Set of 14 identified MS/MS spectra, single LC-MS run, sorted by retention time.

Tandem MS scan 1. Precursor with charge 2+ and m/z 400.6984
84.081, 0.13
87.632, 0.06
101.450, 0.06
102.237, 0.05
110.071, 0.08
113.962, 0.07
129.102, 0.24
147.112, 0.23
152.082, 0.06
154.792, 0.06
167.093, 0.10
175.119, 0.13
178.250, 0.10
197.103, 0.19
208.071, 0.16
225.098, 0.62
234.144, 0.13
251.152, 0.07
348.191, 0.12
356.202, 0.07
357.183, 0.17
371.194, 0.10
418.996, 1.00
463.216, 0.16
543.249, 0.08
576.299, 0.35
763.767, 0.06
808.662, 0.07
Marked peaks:
y1: 147.112
y2: 234.144
y3: 348.191
y4: 463.216
y5: 576.299
y6^2+: 357.183
b2: 225.098
y1-H2O: 129.102
a2: 197.103
internal HL: 251.152
imm K-NH3: 84.081
imm H: 110.071
Putative peptide: SHLDNSK (0.99)
Precursor mass error: -0.2 ppm
Share of listed intensity explained: 53%
Bonds covered: 6 of 6
Measured neutral mass: 799.382 Da

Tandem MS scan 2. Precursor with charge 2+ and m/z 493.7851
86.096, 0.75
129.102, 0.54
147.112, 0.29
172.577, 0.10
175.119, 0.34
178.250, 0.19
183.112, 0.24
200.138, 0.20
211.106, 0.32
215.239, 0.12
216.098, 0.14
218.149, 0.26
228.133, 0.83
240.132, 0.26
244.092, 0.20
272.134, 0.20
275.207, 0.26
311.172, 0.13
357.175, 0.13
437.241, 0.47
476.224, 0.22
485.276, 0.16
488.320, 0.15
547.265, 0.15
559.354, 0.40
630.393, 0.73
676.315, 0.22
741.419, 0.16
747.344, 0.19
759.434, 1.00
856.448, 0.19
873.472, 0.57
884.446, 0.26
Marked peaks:
y1: 147.112
y2: 275.207
y4: 488.320
y5: 559.354
y6: 630.393
y7: 759.434
y8: 873.472
y8^2+: 437.241
b2: 228.133
b3: 357.175
y1-H2O: 129.102
y7-H2O: 741.419
y8-NH3: 856.448
b2-NH3: 211.106
a2: 200.138
internal NE-CO: 216.098
internal NE: 244.092
imm L/I: 86.096
Putative peptide: LNEAANVKK (0.99)
Precursor mass error: +0.0 ppm
Share of listed intensity explained: 71%
Bonds covered: 7 of 8
Measured neutral mass: 985.556 Da

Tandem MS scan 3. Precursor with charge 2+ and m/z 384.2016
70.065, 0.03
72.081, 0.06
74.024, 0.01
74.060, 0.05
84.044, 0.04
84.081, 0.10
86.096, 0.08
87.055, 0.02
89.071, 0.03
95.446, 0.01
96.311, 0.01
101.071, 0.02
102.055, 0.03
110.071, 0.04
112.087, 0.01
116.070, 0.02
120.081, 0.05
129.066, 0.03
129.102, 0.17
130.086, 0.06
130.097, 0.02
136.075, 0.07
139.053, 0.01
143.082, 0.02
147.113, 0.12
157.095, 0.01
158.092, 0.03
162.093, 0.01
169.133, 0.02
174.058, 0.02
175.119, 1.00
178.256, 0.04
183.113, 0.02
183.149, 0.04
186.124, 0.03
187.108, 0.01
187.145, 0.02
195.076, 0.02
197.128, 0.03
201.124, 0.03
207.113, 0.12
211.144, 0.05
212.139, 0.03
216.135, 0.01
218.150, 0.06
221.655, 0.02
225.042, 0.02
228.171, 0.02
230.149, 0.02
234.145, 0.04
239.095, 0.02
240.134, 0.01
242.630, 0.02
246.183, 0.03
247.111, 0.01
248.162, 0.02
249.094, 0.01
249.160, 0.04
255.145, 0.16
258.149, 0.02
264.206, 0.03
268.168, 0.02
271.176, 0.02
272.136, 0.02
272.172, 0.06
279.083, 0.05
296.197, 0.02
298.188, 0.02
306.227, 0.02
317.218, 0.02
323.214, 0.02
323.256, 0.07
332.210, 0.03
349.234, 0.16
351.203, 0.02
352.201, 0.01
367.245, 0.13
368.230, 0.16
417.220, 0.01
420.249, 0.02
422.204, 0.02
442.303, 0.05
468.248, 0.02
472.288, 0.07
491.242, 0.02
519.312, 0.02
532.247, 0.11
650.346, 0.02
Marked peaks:
y1: 147.113
y2: 234.145
y4: 420.249
y5: 519.312
b2: 249.094
y1-H2O: 129.102
y1-NH3: 130.086
y2-H2O: 216.135
a1: 74.060
p-CH4SO^2+: 352.201
imm V: 72.081
imm K-NH3: 84.081
Putative peptide: TM[+15.9949]VSVSK (0.90)
Precursor mass error: -1.1 ppm
Share of listed intensity explained: 15%
Bonds covered: 4 of 6
Measured neutral mass: 766.389 Da

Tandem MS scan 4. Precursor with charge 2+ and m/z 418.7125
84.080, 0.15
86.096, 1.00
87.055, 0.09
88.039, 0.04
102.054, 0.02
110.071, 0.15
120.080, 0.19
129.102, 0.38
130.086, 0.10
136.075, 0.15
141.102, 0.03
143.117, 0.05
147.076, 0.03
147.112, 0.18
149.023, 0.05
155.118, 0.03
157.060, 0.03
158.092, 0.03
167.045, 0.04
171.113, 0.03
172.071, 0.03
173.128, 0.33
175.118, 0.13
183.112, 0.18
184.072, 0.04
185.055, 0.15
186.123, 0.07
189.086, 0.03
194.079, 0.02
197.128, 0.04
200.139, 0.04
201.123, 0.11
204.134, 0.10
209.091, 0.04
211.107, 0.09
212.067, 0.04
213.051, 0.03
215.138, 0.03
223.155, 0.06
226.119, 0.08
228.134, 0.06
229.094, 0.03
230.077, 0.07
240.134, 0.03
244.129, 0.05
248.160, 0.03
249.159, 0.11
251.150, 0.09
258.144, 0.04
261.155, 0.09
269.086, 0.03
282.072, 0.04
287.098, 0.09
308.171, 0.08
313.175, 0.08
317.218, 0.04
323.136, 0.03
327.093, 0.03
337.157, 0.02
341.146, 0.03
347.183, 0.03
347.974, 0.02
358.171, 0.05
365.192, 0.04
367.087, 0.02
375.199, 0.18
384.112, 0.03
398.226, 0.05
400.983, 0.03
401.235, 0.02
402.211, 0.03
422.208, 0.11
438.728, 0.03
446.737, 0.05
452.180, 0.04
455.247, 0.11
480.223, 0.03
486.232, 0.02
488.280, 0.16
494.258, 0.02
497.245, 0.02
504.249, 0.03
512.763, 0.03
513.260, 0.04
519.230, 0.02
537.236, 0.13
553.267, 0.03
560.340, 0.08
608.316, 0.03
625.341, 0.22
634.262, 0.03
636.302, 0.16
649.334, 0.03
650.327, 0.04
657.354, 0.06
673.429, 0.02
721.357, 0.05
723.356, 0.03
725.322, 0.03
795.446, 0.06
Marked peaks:
y1: 147.112
y2: 248.160
y3: 422.208
y4: 537.236
y5: 636.302
y6^2+: 375.199
b2: 201.123
y1-H2O: 129.102
y1-NH3: 130.086
y4-H2O: 519.230
b2-H2O: 183.112
a2: 173.128
imm K-NH3: 84.080
imm L/I: 86.096
imm D: 88.039
Putative peptide: SLVDC[+71.0371]TK (0.90)
Measured neutral mass: 835.410 Da

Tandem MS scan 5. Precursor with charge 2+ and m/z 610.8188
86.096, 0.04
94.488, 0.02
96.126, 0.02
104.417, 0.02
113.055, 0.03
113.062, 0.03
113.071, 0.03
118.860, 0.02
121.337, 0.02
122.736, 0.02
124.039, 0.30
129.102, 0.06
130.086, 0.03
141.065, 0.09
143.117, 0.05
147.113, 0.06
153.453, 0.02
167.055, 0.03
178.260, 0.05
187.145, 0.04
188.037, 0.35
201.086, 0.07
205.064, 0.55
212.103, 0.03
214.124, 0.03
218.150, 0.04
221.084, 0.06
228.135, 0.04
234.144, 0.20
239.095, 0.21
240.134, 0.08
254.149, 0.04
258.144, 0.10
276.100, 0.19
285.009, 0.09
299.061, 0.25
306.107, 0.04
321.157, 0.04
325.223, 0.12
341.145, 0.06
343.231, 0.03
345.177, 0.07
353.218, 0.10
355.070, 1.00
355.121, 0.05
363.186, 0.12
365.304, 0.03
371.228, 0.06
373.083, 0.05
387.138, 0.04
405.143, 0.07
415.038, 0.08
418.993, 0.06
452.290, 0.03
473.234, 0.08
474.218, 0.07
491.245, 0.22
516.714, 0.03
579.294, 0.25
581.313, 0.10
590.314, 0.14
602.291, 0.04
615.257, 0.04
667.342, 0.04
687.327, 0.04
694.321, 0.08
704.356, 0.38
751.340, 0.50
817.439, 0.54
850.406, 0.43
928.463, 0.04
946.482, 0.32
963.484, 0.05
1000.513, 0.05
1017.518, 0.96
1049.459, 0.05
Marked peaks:
y1: 147.113
y2: 321.157
y6: 694.321
y7: 751.340
y8: 850.406
y9: 963.484
b3: 258.144
b4: 371.228
y1-NH3: 130.086
b3-H2O: 240.134
b4-H2O: 353.218
b5-H2O: 452.290
a2: 129.102
a4: 343.231
imm L/I: 86.096
Putative peptide: VGTIVGGQTSC[+71.0371]K (0.90)
Measured neutral mass: 1219.623 Da

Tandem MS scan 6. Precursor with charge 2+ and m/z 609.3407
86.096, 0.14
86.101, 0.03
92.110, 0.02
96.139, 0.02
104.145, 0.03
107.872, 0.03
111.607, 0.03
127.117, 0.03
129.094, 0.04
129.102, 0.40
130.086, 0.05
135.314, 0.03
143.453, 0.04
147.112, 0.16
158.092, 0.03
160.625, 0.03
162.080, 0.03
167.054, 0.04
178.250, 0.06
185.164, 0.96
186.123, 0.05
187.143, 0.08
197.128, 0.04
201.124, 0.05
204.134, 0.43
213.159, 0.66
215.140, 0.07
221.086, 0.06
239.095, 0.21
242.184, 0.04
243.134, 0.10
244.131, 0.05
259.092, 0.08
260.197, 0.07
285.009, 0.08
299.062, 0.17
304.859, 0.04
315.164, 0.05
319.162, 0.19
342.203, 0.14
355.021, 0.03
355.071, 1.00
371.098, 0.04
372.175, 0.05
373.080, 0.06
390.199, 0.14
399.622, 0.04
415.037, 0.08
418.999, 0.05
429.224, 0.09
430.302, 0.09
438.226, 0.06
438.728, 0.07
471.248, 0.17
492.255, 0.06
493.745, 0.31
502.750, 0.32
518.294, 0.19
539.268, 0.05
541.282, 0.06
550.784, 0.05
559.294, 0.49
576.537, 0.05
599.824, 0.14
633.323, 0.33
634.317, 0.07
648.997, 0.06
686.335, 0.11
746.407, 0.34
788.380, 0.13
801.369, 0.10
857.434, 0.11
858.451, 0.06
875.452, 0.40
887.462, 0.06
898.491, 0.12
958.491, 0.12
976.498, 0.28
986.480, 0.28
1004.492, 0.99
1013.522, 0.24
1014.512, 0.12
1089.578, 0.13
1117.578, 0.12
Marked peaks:
y1: 147.112
y2: 260.197
y4: 430.302
y9: 976.498
y10: 1089.578
b2: 242.184
b7: 788.380
b8: 887.462
b9: 958.491
y1-H2O: 129.102
y1-NH3: 130.086
imm L/I: 86.096
Putative peptide: KLSTNEDVAIK (0.85)
Precursor mass error: +0.4 ppm
Share of listed intensity explained: 13%
Bonds covered: 6 of 10
Measured neutral mass: 1216.667 Da

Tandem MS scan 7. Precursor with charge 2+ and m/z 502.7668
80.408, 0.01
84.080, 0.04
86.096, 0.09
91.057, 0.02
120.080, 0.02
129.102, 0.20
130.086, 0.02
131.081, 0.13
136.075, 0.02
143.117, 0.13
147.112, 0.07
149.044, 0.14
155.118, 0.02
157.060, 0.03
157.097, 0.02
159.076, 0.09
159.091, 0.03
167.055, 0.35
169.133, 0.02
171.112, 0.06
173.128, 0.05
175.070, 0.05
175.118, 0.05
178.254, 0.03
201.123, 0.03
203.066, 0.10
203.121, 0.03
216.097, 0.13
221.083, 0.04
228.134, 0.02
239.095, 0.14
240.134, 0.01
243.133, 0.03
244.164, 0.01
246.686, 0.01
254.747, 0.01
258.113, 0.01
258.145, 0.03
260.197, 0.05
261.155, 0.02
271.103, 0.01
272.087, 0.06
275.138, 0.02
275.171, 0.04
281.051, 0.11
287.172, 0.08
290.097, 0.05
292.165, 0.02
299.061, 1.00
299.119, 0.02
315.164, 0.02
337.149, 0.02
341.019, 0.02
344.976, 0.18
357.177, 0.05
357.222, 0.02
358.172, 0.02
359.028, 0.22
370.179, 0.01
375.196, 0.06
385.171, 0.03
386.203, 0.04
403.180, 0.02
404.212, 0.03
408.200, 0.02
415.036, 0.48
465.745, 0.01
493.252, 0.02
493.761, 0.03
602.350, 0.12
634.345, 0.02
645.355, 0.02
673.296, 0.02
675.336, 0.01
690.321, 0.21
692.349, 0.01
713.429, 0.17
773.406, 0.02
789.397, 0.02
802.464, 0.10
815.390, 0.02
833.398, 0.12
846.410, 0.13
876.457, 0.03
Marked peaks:
y1: 147.112
y2: 275.171
y3: 404.212
y5: 602.350
y7: 802.464
b2: 203.066
b3: 290.097
b4: 403.180
y1-H2O: 129.102
y1-NH3: 130.086
y2-NH3: 258.145
y3-H2O: 386.203
b3-H2O: 272.087
b4-H2O: 385.171
a2: 175.070
p-H2O^2+: 493.761
imm K-NH3: 84.080
imm L/I: 86.096
Putative peptide: SDSLVVEQK (0.90)
Precursor mass error: +0.5 ppm
Share of listed intensity explained: 18%
Bonds covered: 6 of 8
Measured neutral mass: 1003.519 Da
Apparently also in the isolation window: SAGVWENNK (2+), giving b2 159.076, b3 216.097, y2 261.155, b4 315.164, y3 375.196, y5 690.321, y7 846.410

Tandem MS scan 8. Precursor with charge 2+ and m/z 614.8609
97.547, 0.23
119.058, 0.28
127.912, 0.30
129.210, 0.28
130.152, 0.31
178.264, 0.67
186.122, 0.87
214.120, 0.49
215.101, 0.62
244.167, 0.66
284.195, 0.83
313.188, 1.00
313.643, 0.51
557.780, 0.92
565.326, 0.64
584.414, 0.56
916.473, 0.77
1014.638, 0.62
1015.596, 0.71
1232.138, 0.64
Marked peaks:
y2: 244.167
y5: 584.414
y9: 1014.638
y10^2+: 565.326
b2: 215.101
y5-NH3^2+: 284.195
Putative peptide: VDSTELIVKPK (0.90)
Precursor mass error: -0.2 ppm
Share of listed intensity explained: 33%
Bonds covered: 4 of 10
Measured neutral mass: 1227.707 Da

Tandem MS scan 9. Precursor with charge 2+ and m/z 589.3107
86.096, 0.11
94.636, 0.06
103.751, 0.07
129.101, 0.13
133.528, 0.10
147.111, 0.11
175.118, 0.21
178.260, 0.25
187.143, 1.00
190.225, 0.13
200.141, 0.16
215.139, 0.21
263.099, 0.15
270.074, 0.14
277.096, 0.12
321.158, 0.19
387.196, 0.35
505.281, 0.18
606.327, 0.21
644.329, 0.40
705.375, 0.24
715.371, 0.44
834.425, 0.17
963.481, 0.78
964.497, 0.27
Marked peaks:
y1: 147.111
y2: 321.158
y4: 505.281
y5: 606.327
y7: 834.425
y8: 963.481
b2: 215.139
y1-H2O: 129.101
a2: 187.143
imm L/I: 86.096
Putative peptide: TIEEVTALC[+71.0371]K (0.90)
Measured neutral mass: 1176.607 Da

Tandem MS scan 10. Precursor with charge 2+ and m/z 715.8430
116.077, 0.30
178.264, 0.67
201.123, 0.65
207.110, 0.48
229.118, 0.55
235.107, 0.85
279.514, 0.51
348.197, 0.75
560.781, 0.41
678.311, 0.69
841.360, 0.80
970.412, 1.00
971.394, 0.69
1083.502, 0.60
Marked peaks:
y6: 678.311
y7: 841.360
y8: 970.412
y9: 1083.502
b2: 235.107
b3: 348.197
a2: 207.110
Putative peptide: SFLLEYTDETGR (0.90)
Precursor mass error: -0.8 ppm
Share of listed intensity explained: 58%
Bonds covered: 5 of 11
Measured neutral mass: 1429.671 Da

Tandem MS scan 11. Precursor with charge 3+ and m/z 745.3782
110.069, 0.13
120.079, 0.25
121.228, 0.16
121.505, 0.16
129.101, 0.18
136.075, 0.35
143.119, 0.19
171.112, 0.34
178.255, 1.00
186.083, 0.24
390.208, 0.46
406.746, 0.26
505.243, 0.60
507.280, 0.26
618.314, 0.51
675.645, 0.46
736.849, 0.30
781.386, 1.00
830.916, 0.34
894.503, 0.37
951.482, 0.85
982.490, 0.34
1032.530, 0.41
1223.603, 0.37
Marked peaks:
y4: 390.208
y5: 505.243
y6: 618.314
y7: 781.386
y9: 951.482
y16^2+: 830.916
y20^2+: 1032.530
b2: 171.112
a2: 143.119
imm H: 110.069
imm F: 120.079
imm Y: 136.075
Putative peptide: VATSNTPGHFSALGLYIDAGSR (0.90)
Precursor mass error: +0.0 ppm
Share of listed intensity explained: 57%
Bonds covered: 7 of 21
Measured neutral mass: 2233.113 Da

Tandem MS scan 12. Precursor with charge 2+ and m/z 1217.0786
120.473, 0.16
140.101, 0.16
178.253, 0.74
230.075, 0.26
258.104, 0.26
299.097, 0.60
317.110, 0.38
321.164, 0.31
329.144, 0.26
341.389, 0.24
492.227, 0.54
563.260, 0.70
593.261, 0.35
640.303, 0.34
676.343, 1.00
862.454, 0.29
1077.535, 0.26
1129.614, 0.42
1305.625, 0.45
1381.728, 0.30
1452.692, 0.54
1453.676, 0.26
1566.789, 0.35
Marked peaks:
y2: 321.164
y4: 492.227
y5: 563.260
y6: 676.343
y8: 862.454
y10: 1077.535
y12: 1305.625
y13: 1452.692
b2: 230.075
b3: 317.110
b5: 593.261
b3-H2O: 299.097
Putative peptide: DNSLYFQLFNNTNSVLAGNC[+71.0371]K (0.90)
Measured neutral mass: 2432.143 Da

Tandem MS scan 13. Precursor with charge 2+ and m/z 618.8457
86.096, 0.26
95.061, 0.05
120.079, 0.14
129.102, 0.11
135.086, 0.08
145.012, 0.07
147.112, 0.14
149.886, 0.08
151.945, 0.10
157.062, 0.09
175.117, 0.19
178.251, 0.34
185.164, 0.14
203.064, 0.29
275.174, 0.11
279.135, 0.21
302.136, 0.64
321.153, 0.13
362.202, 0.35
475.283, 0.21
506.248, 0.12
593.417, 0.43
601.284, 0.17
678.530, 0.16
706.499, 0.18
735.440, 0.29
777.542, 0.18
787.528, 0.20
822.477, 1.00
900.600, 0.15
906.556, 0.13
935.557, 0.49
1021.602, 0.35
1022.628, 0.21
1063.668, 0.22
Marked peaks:
y1: 147.112
y2: 275.174
y3: 362.202
y4: 475.283
y6: 735.440
y7: 822.477
y8: 935.557
b2: 203.064
b3: 302.136
y1-H2O: 129.102
imm L/I: 86.096
imm F: 120.079
Putative peptide: SDVISFLLSQK (0.99)
Precursor mass error: +0.6 ppm
Share of listed intensity explained: 50%
Bonds covered: 8 of 10
Measured neutral mass: 1235.677 Da

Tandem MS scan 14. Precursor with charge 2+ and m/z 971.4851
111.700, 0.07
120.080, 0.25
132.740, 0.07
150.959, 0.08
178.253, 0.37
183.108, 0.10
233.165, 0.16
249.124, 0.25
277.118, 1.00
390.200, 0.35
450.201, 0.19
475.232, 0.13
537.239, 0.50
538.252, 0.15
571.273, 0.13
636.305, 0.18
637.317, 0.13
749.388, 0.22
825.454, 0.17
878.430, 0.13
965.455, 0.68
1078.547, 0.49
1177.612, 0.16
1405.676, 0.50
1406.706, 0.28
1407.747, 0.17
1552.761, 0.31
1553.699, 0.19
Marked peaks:
y3: 450.201
y4: 537.239
y5: 636.305
y6: 749.388
y7: 878.430
y8: 965.455
y9: 1078.547
y10: 1177.612
y13: 1405.676
y14: 1552.761
b2: 277.118
b3: 390.200
y11-H2O^2+: 637.317
a2: 249.124
imm F: 120.080
Putative peptide: FELFGGNVISELVSC[+71.0371]EK (0.90)
Measured neutral mass: 1940.956 Da

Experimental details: Sample details: organism: Saccharomyces cerevisiae. The peptides result from digestion with trypsin. Spectra were acquired by HCD fragmentation.